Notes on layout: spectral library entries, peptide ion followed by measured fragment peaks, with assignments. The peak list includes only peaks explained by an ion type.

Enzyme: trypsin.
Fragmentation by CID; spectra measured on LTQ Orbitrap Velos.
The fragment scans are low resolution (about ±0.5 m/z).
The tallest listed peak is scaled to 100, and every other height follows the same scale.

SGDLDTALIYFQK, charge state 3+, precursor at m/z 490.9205
293.21	15	y4(2+)
330.64	6	b7(2+)
349.76	31	y5(2+)
387.20	28	b8(2+)
406.34	28	y6(2+)
422.27	19	y3
434.82	4	b9-18(2+)
441.99	3	y7(2+)
443.75	43	b9(2+)
525.35	10	b10(2+)
571.30	5	b6-18
585.34	100	y4
586.39	14	y4 isotope
589.43	9	b6
642.38	11	b7-18
643.34	4	b7-18 isotope
660.32	52	b7
661.40	7	b7 isotope
698.45	48	y5
699.47	13	y5 isotope
755.46	11	b8-18
773.41	69	b8
774.46	12	b8 isotope
811.56	14	y6
812.57	6	y6 isotope
886.52	19	b9
887.54	3	b9 isotope
1049.59	3	b10
Confidence: 99%

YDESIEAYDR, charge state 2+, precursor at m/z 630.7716
251.08	4	a2
279.00	14	b2
290.17	5	y2
408.12	11	b3
427.26	3	y7(2+)
453.22	20	y3
454.30	3	y3 isotope
477.18	6	b4-18
495.15	12	b4
524.25	34	y4
525.23	7	y4 isotope
580.26	8	a5
590.27	20	b5-18
591.26	3	b5-18 isotope
608.27	29	b5
609.25	7	b5 isotope
621.94	38	prec-18(2+)
635.37	5	y5-18
653.32	100	y5
654.31	21	y5 isotope
737.42	8	b6
766.43	28	y6
767.42	7	y6 isotope
790.40	7	b7-18
808.46	6	b7
809.52	3	b7 isotope
853.46	35	y7
854.46	10	y7 isotope
953.39	3	b8-18
971.45	6	b8
972.48	3	b8 isotope
982.52	33	y8
983.49	10	y8 isotope
1086.49	3	b9
1097.58	5	y9
1098.62	3	y9 isotope
Confidence: 99%